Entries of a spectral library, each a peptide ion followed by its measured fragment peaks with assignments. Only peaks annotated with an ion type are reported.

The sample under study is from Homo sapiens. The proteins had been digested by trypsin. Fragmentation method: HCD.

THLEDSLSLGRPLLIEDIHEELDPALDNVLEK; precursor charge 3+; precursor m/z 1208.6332
110.071: 13.8 (H immonium)
129.102: 13.3 (y1-H2O)
147.113: 13.4 (y1)
239.113: 51.9 (b2)
258.144: 13.0 (y2-H2O)
276.155: 13.1 (y2)
352.197: 21.7 (b3)
389.239: 22.9 (y3)
397.209: 7.9 (int LDPA)
481.242: 11.0 (b4)
511.250: 6.8 (int PALDN)
596.266: 13.5 (b5)
602.351: 21.4 (y5)
610.321: 8.2 (int PALDNV)
717.377: 10.1 (y6)
766.922: 8.6 (b14^2)
796.382: 7.1 (b7)
811.399: 14.3 (y14^2)
830.456: 6.0 (y7)
867.948: 9.6 (y15^2)
883.409: 6.1 (b8)
945.500: 22.2 (b17^2)
998.551: 100.0 (y9)
1002.031: 8.8 (b18^2)
1070.576: 14.8 (b19^2)
1113.582: 18.1 (y10)
1135.099: 15.4 (b20^2)
1199.621: 22.0 (b21^2)
1202.622: 6.1 (precursor-H2O^3)
1226.669: 8.6 (y11)
1256.166: 13.3 (b22^2)
1304.651: 6.2 (b23-H2O^2)
1313.676: 52.6 (b23^2)
1355.710: 14.3 (y12)
1484.748: 10.7 (y13)
1485.749: 11.4 (y13 13C)
1889.991: 12.5 (b17)
Confidence: secure